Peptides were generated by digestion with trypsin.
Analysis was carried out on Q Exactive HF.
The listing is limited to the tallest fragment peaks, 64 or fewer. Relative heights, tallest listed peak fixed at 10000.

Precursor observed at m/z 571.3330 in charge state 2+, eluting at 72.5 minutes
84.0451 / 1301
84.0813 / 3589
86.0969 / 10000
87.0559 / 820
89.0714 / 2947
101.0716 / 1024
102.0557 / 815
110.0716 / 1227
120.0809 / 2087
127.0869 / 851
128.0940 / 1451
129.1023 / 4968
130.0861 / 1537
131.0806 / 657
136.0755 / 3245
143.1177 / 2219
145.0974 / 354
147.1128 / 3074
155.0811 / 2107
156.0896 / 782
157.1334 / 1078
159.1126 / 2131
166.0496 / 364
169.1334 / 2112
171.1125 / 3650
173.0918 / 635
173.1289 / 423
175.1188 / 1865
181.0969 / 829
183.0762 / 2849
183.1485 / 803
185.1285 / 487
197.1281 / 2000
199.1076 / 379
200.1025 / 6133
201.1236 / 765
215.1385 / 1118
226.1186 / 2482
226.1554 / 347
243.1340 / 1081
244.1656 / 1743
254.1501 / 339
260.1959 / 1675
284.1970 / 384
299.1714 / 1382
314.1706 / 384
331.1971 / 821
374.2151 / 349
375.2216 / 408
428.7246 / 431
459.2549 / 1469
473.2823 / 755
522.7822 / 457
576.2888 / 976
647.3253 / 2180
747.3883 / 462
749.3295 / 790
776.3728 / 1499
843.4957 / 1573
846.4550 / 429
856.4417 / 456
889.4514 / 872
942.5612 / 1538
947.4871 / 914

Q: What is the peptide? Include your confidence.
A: AQVASLIGASPK (high)

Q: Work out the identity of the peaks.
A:
84.05,Imm-Q-17
84.08,Imm-K-17
86.10,Imm-L/I
101.07,Imm-Q
129.10,y1-18
130.09,y1-17
147.11,y1
183.08,b2-17
200.10,b2
226.16,y2-18
244.17,y2
284.20,int. LIG
299.17,b3
314.17,y3-17
331.20,y3
459.25,y5
843.50,y9
942.56,y10

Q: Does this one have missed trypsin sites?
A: No missed sites.